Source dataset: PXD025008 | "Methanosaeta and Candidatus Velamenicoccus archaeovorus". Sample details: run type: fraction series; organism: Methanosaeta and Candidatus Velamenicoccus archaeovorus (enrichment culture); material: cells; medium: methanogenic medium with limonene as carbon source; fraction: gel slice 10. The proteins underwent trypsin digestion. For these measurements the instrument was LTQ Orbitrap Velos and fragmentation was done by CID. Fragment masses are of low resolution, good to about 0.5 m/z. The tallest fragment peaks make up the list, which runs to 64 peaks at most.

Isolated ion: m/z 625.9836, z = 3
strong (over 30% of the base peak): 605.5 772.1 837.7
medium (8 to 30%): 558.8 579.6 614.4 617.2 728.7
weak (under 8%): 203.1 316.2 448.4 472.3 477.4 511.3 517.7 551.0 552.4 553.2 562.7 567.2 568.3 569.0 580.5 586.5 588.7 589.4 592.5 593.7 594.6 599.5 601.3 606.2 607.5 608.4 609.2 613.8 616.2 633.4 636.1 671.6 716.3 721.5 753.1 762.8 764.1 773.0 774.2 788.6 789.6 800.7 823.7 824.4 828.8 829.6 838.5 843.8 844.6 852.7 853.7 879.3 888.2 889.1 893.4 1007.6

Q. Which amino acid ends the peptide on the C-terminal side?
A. It is lysine (K).

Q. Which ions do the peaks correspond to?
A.
- b2, 203.1
- y10(2+), 477.4
- y11(2+), 551.0
- y17(3+), 558.8
- y12(2+), 579.6
- b6, 606.2
- y15(2+), 728.7
- y16(2+), 772.1
- y17(2+), 837.7
- y18(2+), 888.2

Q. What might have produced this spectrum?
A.
1) TTMSNALGFGGHNATVVAK | 99%

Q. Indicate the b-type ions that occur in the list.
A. b2 and b6.

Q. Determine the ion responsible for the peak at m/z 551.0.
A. You are looking at y11(2+) at m/z 551.0, which corresponds to the last 11 residues (FGGHNATVVAK), charge 2+.